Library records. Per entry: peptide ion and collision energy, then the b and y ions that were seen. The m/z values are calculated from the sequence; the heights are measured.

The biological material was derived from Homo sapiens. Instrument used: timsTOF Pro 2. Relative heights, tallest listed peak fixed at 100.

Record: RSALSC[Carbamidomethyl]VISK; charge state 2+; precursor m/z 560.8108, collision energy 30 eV
Masse 234.145, Int. 82 <y(2)>
Masse 428.262, Int. 55 <b(4)>
Masse 446.297, Int. 23 <y(4)>
Masse 515.294, Int. 43 <b(5)>
Masse 675.324, Int. 80 <b(6)>
Masse 774.393, Int. 100 <b(7)>
Masse 877.481, Int. 35 <y(8)>
Masse 887.477, Int. 43 <b(8)>
Masse 974.509, Int. 57 <b(9)>

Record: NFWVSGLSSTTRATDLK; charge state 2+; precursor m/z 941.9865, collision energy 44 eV
Masse 260.197, Int. 100 <y(2)>
Masse 448.198, Int. 32 <b(3)>
Masse 547.266, Int. 45 <b(4)>
Masse 547.309, Int. 15 <y(5)>
Masse 703.410, Int. 44 <y(6)>
Masse 804.404, Int. 53 <b(7)>
Masse 804.457, Int. 24 <y(7)>
Masse 905.505, Int. 12 <y(8)>
Masse 992.537, Int. 42 <y(9)>
Masse 1079.569, Int. 13 <y(10)>
Masse 1336.707, Int. 19 <y(13)>
Masse 1435.775, Int. 32 <y(14)>

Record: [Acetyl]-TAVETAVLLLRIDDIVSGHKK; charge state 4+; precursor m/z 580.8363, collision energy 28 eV
Masse 384.740, Int. 100 <y(7)^2>
Masse 469.288, Int. 77 <y(4)>
Masse 556.309, Int. 73 <y(10)^2>
Masse 556.320, Int. 55 <y(5)>
Masse 634.359, Int. 7 <y(11)^2>
Masse 655.389, Int. 71 <y(6)>
Masse 690.902, Int. 73 <y(12)^2>
Masse 747.444, Int. 63 <y(13)^2>
Masse 768.473, Int. 58 <y(7)>
Masse 803.986, Int. 96 <y(14)^2>
Masse 853.520, Int. 73 <y(15)^2>
Masse 883.500, Int. 51 <y(8)>
Masse 939.562, Int. 58 <y(17)^2>
Masse 998.527, Int. 40 <y(9)>
Masse 1004.083, Int. 78 <y(18)^2>
Masse 1111.611, Int. 7 <y(10)>